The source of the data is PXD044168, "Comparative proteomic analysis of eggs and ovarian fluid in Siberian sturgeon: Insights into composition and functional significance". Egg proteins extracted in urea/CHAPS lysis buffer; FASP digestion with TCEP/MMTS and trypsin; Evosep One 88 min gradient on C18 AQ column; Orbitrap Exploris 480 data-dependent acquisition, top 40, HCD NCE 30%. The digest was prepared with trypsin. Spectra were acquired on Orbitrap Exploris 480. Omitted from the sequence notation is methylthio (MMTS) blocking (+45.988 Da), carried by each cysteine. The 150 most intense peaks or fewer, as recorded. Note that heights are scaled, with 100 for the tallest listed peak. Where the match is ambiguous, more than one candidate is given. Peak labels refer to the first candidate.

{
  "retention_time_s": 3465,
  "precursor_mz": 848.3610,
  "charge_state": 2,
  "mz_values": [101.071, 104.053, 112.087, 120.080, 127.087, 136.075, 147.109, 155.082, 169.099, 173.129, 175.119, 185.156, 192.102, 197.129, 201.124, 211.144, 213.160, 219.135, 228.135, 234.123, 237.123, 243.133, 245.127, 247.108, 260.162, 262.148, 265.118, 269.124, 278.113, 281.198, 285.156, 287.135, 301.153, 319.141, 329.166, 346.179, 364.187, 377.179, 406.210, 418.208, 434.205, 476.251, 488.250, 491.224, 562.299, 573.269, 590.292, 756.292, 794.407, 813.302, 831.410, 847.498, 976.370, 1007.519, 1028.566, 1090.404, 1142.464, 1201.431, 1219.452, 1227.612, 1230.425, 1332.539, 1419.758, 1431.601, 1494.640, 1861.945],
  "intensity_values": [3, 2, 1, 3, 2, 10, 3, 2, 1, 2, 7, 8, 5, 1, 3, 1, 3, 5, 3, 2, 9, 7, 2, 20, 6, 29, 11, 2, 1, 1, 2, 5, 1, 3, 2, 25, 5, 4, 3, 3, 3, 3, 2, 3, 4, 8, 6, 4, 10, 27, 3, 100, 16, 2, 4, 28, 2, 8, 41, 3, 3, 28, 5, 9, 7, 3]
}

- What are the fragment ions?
  - 175.119: y1 +R
- 262.148: y2 +S
- 377.179: y3 +D
- 476.251: y4 +V
- 756.292: y6 +CM
- 813.302: y7 +G
- 976.370: y8 +Y
- 1090.404: y9 +N
- 1219.452: y10 +E
- 1332.539: y11 +I
- 1431.601: y12 +V
- 265.118: b2 +YT
- 364.187: b3 +V
- 245.127: y2-NH3
- 1201.431: y10-H2O
- 247.108: b2-H2O
- 346.179: b3-H2O
- 237.123: a2
- 173.129: int. TV-CO
- 201.124: int. TV
- 213.160: int. VI
- 243.133: int. IE
- 278.113: int. NY
- 104.053: immonium M
- 112.087: immonium R-NH3
- 136.075: immonium Y

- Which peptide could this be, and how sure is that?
  1) YTVIENYGCMVDSR (confidence 0.99)

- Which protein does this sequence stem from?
  Zona pellucida sperm-binding protein 3 (ZP3, A0AAD8CSB6, Acipenser oxyrinchus), residues 306 to 319.